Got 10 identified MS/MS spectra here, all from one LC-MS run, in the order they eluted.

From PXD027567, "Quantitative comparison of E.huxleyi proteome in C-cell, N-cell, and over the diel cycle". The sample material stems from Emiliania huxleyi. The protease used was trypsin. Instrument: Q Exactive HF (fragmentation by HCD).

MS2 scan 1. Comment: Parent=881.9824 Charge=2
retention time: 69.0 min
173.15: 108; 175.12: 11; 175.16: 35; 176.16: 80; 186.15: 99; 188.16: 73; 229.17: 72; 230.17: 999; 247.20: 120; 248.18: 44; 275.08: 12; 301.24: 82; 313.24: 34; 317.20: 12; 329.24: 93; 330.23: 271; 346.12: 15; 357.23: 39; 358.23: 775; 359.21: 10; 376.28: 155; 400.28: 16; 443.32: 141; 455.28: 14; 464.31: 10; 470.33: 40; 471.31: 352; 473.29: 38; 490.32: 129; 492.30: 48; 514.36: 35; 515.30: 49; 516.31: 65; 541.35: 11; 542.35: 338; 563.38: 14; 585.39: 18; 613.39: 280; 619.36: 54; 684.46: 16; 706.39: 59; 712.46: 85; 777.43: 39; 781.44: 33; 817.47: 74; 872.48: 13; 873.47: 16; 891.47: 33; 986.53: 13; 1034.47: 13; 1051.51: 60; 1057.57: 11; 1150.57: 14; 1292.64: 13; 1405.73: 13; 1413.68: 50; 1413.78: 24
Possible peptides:
* [TMT6plex]-QIAAVC[Carbamidomethyl]NASENK[TMT6plex]: secure, 99%
Modifications: a TMT 6/10/11-plex tag on the N-terminus, carbamidomethylation on C6 and a TMT 6/10/11-plex tag on K12
Elemental formula: C68[13C]8H129N19[15N]2O24S
Monoisotopic mass: 1761.9449 Da
Precursor mass error: +3.0 ppm
Explained intensity: 75%
Measured neutral mass: 1761.950 Da
Interpreted peaks: 230.17 = cleaved tag | 358.23 = b1 | 471.31 = b2 | 542.35 = b3 | 613.39 = b4 | 330.23 = a1 | 376.28 = y1 | 443.32 = a2 | 490.32 = y2 | 712.46 = b5 | 1051.51 = y7 | 706.39 = y4 | 619.36 = y3 | 777.43 = y5 | 473.29 = y2-NH3 | 514.36 = a3 | 891.47 = y6 | 585.39 = a4 | 873.47 = prec-NH3++ | 684.46 = a5 | 346.12 = internal-C[Carbamidomethyl]NA | 1150.57 = y8 | 1405.73 = y11 | 872.48 = b6 | 986.53 = b7 | 1034.47 = y7-NH3 | 1292.64 = y10 | 275.08 = internal-C[Carbamidomethyl]N | 1057.57 = b8

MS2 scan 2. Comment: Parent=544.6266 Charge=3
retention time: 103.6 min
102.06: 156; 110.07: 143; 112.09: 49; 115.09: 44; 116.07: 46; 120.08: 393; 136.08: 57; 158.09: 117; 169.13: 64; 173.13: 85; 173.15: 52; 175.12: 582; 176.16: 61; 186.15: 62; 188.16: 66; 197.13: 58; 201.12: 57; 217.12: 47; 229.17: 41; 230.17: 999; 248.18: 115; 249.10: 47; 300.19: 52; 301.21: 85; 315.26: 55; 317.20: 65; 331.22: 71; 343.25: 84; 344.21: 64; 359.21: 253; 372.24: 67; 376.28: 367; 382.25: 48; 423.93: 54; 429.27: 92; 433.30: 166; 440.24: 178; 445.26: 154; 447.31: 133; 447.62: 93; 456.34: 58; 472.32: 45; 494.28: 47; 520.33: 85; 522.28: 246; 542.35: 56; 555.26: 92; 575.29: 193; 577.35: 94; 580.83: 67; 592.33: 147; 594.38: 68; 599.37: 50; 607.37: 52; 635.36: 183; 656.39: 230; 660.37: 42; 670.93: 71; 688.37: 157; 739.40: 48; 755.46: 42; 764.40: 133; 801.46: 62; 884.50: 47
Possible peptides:
* [TMT6plex]-EYLELTVDQHR: secure, 99%
Modifications: a TMT 6/10/11-plex tag on the N-terminus
Elemental formula: C69[13C]4H115N18[15N]O23
Monoisotopic mass: 1630.8518 Da
Precursor mass error: +3.8 ppm
Explained intensity: 43%
Protein match: N-acetylneuraminic acid synthase (NEUB, R1BLY5)
Measured neutral mass: 1630.858 Da
Interpreted peaks: 230.17 = cleaved tag | 175.12 = y1 | 359.21 = b1 | 522.28 = b2 | 635.36 = b3 | 440.24 = y3 | 102.06 = imm E | 110.07 = imm H | 764.40 = b4 | 158.09 = y1-NH3 | 555.26 = y4 | 331.22 = a1 | 136.08 = imm Y | 607.37 = a3 | 112.09 = imm R-NH3 | 494.28 = a2

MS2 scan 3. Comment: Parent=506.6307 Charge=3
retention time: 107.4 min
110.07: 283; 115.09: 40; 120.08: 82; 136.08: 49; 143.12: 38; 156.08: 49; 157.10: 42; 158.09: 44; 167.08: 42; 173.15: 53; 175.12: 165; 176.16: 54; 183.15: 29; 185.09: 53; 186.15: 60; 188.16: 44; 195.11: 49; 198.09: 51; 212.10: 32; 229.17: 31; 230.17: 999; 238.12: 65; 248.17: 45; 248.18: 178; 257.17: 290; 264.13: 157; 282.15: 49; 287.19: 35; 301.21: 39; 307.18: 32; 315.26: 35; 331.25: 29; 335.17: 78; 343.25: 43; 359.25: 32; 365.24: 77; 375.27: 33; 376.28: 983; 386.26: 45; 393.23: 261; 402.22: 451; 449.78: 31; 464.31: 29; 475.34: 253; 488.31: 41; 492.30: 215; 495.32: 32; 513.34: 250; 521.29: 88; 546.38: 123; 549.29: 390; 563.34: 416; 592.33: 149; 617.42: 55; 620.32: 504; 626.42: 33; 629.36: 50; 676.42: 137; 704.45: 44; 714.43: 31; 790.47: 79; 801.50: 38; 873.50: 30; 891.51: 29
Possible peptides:
* [TMT6plex]-GDFAPPSAAVK[TMT6plex]: secure, 99%
Modifications: a TMT 6/10/11-plex tag on the N-terminus and a TMT 6/10/11-plex tag on K11
Elemental formula: C64[13C]8H114N14[15N]2O19
Monoisotopic mass: 1516.8655 Da
Precursor mass error: +3.1 ppm
Explained intensity: 54%
Measured neutral mass: 1516.870 Da
Interpreted peaks: 230.17 = cleaved tag | 376.28 = y1 | 620.32 = b4 | 402.22 = b2 | 549.29 = b3 | 475.34 = y2 | 264.13 = internal-PPS-H2O | 592.33 = a4 | 546.38 = y3 | 521.29 = a3 | 120.08 = imm F | 617.42 = y4 | 282.15 = internal-PPS | 704.45 = y5 | 801.50 = y6 | 287.19 = b1 | 359.25 = y1-NH3 | 449.78 = y7++
Probably mixed in: [TMT6plex]-YVALNTLHK[TMT6plex] (3+, m/z 506.31): 492.30 = b2 | 513.34 = y2 | 563.34 = b3 | 626.42 = y3 | 676.42 = b4 | 790.47 = b5 | 891.51 = b6

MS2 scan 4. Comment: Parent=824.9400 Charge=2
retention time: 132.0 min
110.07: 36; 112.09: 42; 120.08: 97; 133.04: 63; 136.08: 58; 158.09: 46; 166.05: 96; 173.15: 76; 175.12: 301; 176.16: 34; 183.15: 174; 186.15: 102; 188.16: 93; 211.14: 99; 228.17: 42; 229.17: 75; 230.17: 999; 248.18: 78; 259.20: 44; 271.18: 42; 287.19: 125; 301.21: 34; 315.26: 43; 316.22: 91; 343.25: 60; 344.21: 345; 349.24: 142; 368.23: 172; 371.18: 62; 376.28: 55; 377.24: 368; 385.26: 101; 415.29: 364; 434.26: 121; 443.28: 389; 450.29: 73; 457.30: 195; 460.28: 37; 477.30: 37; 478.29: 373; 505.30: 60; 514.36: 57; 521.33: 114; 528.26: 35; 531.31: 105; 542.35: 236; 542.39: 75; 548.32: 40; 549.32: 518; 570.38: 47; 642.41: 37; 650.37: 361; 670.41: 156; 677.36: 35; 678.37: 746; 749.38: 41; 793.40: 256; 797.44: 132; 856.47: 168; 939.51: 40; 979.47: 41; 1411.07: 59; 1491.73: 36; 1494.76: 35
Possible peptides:
* [TMT6plex]-GGVVQADTFC[Carbamidomethyl]PLR: secure, 99%
Modifications: a TMT 6/10/11-plex tag on the N-terminus and carbamidomethylation on C10
Elemental formula: C69[13C]4H118N19[15N]O21S
Monoisotopic mass: 1647.8606 Da
Precursor mass error: +3.0 ppm
Explained intensity: 47%
Measured neutral mass: 1647.865 Da
Interpreted peaks: 230.17 = cleaved tag | 443.28 = b3 | 415.29 = a3 | 344.21 = b2 | 175.12 = y1 | 793.40 = y6 | 542.35 = b4 | 368.23 = y3-NH3 | 856.47 = b7 | 670.41 = b5 | 287.19 = b1 | 385.26 = y3 | 120.08 = imm F | 316.22 = a2 | 133.04 = imm C(cam) | 371.18 = internal-C[Carbamidomethyl]PL | 514.36 = a4 | 158.09 = y1-NH3 | 259.20 = a1 | 112.09 = imm R-NH3 | 271.18 = y2-NH3 | 979.47 = y8 | 939.51 = b8-H2O | 642.41 = a5 | 528.26 = y4-NH3

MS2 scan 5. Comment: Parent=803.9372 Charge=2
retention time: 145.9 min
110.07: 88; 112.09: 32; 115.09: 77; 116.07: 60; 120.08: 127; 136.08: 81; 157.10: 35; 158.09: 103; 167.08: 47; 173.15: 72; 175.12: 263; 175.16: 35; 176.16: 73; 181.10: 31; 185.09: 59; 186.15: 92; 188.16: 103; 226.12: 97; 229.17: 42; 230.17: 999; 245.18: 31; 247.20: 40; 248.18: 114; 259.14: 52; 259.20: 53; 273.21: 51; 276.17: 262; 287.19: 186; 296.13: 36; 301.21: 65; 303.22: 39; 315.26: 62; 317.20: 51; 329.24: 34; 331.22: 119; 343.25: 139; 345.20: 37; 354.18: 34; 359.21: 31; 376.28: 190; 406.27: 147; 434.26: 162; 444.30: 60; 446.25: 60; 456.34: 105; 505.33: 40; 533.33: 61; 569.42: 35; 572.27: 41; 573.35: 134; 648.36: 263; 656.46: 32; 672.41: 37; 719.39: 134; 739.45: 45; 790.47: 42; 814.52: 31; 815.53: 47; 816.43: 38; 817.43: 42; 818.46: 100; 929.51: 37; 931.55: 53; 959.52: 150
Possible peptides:
* [TMT6plex]-GFVDAVISPSETR: secure, 99%
Modifications: a TMT 6/10/11-plex tag on the N-terminus
Elemental formula: C68[13C]4H116N17[15N]O23
Monoisotopic mass: 1605.8565 Da
Precursor mass error: +2.1 ppm
Explained intensity: 54%
Protein match: Propionyl-CoA carboxylase beta chain, mitochondrial (ACC-3, R1DCW3)
Measured neutral mass: 1605.860 Da
Interpreted peaks: 230.17 = cleaved tag | 648.36 = b4 | 175.12 = y1 | 276.17 = y2 | 287.19 = b1 | 434.26 = b2 | 959.52 = y9 | 406.27 = a2 | 719.39 = b5 | 120.08 = imm F | 158.09 = y1-NH3 | 818.46 = b6 | 533.33 = b3 | 931.55 = b7 | 259.20 = a1 | 259.14 = y2-NH3 | 790.47 = a6 | 572.27 = y5-NH3 | 505.33 = a3 | 112.09 = imm R-NH3

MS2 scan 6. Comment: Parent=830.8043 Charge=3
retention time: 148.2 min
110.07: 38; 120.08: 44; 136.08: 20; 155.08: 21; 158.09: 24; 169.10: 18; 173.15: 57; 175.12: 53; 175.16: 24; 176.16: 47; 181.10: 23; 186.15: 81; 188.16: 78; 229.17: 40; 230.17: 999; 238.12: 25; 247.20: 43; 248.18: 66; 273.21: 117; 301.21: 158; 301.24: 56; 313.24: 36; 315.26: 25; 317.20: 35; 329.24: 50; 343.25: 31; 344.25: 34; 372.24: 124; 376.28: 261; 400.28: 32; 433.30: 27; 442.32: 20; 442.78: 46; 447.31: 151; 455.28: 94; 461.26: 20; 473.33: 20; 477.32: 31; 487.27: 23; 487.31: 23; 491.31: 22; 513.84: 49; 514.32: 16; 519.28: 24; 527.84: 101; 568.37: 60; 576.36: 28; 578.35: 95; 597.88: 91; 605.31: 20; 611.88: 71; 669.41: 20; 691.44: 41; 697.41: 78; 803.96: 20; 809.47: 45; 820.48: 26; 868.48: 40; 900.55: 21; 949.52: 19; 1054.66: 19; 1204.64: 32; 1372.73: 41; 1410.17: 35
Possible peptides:
* [TMT6plex]-AAM[Oxidation]LEK[TMT6plex]PAPSAEELMAK[TMT6plex]: secure, 99%
Modifications: a TMT 6/10/11-plex tag on the N-terminus, oxidation on M3, a TMT 6/10/11-plex tag on K6 and a TMT 6/10/11-plex tag on K17
Elemental formula: C101[13C]12H191N22[15N]3O32S2
Monoisotopic mass: 2489.3842 Da
Precursor mass error: +2.8 ppm
Explained intensity: 59%
Protein match: Transketolase (EMIHUDRAFT_437959, R1DMT8)
Measured neutral mass: 2489.391 Da
Interpreted peaks: 230.17 = cleaved tag | 376.28 = y1 | 301.21 = b1 | 447.31 = y2 | 372.24 = b2 | 273.21 = a1 | 578.35 = y3 | 455.28 = b3-CH4SO | 697.41 = b5-CH4SO | 568.37 = b4-CH4SO | 809.47 = prec-CH4SO+++ | 691.44 = y4 | 1372.73 = y11 | 344.25 = a2 | 1204.64 = y9 | 820.48 = y5 | 519.28 = b3 | 1054.66 = b6-CH4SO | 949.52 = y6

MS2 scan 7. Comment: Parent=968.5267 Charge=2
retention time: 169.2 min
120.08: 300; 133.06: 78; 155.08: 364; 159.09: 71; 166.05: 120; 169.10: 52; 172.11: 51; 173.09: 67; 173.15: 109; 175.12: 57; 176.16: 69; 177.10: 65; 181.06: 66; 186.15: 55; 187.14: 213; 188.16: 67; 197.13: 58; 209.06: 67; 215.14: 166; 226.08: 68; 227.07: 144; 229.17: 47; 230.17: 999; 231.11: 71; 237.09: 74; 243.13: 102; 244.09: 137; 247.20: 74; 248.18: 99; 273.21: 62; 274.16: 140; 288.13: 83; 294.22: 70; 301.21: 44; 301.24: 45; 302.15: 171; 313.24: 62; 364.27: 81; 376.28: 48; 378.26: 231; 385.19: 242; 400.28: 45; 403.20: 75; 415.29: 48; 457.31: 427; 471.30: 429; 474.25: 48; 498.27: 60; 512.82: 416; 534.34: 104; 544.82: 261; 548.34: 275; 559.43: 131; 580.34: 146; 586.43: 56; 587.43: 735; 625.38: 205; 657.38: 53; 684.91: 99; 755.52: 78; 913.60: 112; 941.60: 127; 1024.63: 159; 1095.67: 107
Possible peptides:
* [TMT6plex]-K[TMT6plex]PAWM[Oxidation]APGFTLEN: secure, 99%
Modifications: a TMT 6/10/11-plex tag on the N-terminus, a TMT 6/10/11-plex tag on K1 and oxidation on M5
Elemental formula: C84[13C]8H140N18[15N]2O23S
Monoisotopic mass: 1935.0330 Da
Precursor mass error: +3.0 ppm
Explained intensity: 34%
Protein match: phosphopyruvate hydratase (ENO1, R1ELY8)
Measured neutral mass: 1935.039 Da
Interpreted peaks: 230.17 = cleaved tag | 587.43 = b1 | 120.08 = imm F | 1024.63 = b5-CH4SO | 580.34 = b6++ | 244.09 = y2-H2O | 559.43 = a1 | 941.60 = b4 | 913.60 = a4 | 1095.67 = b6-CH4SO | 133.06 = y1 | 755.52 = b3 | 159.09 = imm W | 657.38 = b8++

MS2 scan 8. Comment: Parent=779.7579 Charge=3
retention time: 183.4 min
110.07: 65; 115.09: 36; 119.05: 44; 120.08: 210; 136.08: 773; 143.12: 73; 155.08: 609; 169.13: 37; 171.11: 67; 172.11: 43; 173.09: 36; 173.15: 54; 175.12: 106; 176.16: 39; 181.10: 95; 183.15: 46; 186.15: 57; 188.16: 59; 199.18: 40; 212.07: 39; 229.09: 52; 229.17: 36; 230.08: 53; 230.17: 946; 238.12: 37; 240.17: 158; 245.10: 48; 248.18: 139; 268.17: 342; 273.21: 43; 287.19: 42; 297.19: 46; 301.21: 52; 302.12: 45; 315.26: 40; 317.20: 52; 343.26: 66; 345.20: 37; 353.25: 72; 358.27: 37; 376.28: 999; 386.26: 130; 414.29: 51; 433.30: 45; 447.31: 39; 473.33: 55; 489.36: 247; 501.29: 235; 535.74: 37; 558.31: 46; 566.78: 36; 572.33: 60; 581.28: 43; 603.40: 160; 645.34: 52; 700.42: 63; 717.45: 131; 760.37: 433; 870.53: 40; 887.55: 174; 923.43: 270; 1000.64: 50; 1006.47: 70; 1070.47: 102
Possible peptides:
* [TMT6plex]-GVDGSDYM[Oxidation]PGLIGLNNIK[TMT6plex]: secure, 99%
Modifications: a TMT 6/10/11-plex tag on the N-terminus, oxidation on M8 and a TMT 6/10/11-plex tag on K18
Elemental formula: C97[13C]8H171N23[15N]2O32S
Monoisotopic mass: 2336.2452 Da
Precursor mass error: +2.9 ppm
Explained intensity: 74%
Protein match: Uncharacterized protein (EMIHUDRAFT_461221, R1EQF8)
Measured neutral mass: 2336.252 Da
Interpreted peaks: 376.28 = y1 | 230.17 = cleaved tag | 136.08 = imm Y | 155.08 = internal-PG | 760.37 = b6 | 268.17 = internal-PGL | 923.43 = b7 | 489.36 = y2 | 501.29 = b3 | 887.55 = y6 | 603.40 = y3 | 717.45 = y4 | 386.26 = b2 | 1070.47 = b8 | 143.12 = internal-GL-CO | 1006.47 = b8-CH4SO | 171.11 = internal-GL | 700.42 = y4-NH3 | 229.09 = internal-NN | 645.34 = b5 | 1000.64 = y7 | 245.10 = internal-M[Oxidation]P | 558.31 = b4 | 302.12 = internal-M[Oxidation]PG | 287.19 = b1 | 870.53 = y6-NH3 | 358.27 = a2

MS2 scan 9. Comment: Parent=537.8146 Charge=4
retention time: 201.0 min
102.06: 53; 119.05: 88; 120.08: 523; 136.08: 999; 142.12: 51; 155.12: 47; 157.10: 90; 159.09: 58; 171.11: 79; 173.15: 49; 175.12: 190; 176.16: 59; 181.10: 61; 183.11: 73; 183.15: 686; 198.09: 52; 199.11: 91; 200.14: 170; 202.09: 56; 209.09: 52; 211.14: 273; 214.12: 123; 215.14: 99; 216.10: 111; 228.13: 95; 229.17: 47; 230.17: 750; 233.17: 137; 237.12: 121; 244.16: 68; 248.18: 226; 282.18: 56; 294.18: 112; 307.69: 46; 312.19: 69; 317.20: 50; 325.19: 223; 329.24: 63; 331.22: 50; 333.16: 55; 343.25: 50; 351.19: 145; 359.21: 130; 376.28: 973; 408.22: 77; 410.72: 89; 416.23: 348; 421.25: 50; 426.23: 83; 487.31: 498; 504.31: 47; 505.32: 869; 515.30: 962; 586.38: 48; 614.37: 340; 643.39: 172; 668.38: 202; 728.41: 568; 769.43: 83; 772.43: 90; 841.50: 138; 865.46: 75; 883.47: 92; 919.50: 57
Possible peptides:
* [TMT6plex]-EGVVNILTPLNTYEK[TMT6plex]: secure, 99%
Modifications: a TMT 6/10/11-plex tag on the N-terminus and a TMT 6/10/11-plex tag on K15
Elemental formula: C92[13C]8H164N20[15N]2O29
Monoisotopic mass: 2147.2244 Da
Precursor mass error: +2.3 ppm
Explained intensity: 77%
Measured neutral mass: 2147.229 Da
Interpreted peaks: 136.08 = imm Y | 376.28 = y1 | 515.30 = b3 | 505.32 = y2 | 230.17 = cleaved tag | 183.15 = internal-PL-CO | 728.41 = b5 | 487.31 = a3 | 416.23 = b2 | 614.37 = b4 | 211.14 = internal-PL | 325.19 = internal-PLN | 668.38 = y3 | 200.14 = internal-NI-CO | 841.50 = b6 | 359.21 = b1 | 214.12 = internal-VN | 294.18 = internal-LTP-H2O | 216.10 = internal-NT | 215.14 = internal-LT | 228.13 = internal-NI | 883.47 = y5 | 199.11 = internal-TP | 157.10 = internal-GV | 426.23 = internal-TPLN | 769.43 = y4 | 171.11 = internal-TP-CO | 865.46 = y5-H2O | 312.19 = internal-LTP | 244.16 = y2-H2O++ | 181.10 = internal-TP-H2O | 102.06 = imm E | 198.09 = internal-NT-H2O | 331.22 = a1 | 586.38 = a4

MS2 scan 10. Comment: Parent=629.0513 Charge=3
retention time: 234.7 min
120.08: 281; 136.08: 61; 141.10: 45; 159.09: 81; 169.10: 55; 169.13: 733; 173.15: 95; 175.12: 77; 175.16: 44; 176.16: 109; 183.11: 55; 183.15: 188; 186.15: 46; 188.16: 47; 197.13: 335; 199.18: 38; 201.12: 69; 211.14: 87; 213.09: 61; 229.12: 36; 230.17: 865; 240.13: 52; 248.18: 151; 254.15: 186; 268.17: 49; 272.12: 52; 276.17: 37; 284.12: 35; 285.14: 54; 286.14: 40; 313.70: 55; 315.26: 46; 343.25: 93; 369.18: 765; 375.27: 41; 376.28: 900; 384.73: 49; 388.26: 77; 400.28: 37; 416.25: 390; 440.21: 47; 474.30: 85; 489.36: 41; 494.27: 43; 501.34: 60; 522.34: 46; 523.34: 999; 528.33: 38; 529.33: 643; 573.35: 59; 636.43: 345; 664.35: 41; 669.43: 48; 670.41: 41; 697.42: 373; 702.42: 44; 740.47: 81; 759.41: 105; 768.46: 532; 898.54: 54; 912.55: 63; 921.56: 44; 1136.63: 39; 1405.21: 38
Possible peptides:
* [TMT6plex]-WLPAAPVGDLLFK[TMT6plex]: secure, 99%
Modifications: a TMT 6/10/11-plex tag on the N-terminus and a TMT 6/10/11-plex tag on K13
Elemental formula: C87[13C]8H147N17[15N]2O20
Monoisotopic mass: 1884.1279 Da
Precursor mass error: +2.2 ppm
Explained intensity: 81%
Measured neutral mass: 1884.132 Da
Interpreted peaks: 523.34 = y2 | 376.28 = y1 | 230.17 = cleaved tag | 369.18 = internal-PVGD | 169.13 = internal-PV-CO | 529.33 = b2 | 768.46 = b5 | 416.25 = b1 | 697.42 = b4 | 636.43 = y3 | 197.13 = internal-PV | 120.08 = imm F | 183.15 = internal-LP-CO | 254.15 = internal-PVG | 211.14 = internal-LP | 159.09 = imm W | 740.47 = a5 | 388.26 = a1 | 201.12 = internal-DL-CO | 501.34 = a2 | 169.10 = internal-PA | 240.13 = internal-PAA | 272.12 = internal-VGD | 268.17 = internal-APV | 669.43 = a4 | 141.10 = internal-PA-CO | 921.56 = y6 | 286.14 = internal-GDL | 1136.63 = b9 | 229.12 = internal-DL